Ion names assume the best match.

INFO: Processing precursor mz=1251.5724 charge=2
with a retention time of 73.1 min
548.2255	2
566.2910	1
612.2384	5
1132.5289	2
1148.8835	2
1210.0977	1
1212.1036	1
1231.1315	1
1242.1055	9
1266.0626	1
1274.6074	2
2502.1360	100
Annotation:
566.29	y(4)
612.24	b(5)
2502.14	prec
Peptide: (pyro)-QEFSHPELLGNGTNWQDEVYR
Estimated confidence: 0.60
Lower-ranked matches: another sequence or form, 0.40
Precursor neutral mass: 2501.130 Da

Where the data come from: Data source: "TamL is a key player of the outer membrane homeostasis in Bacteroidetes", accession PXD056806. The sample under study is from Flavobacterium johnsoniae. Experimental condition: medium: CYE medium. Digestion enzyme: trypsin. The peptides were measured on timsTOF Pro.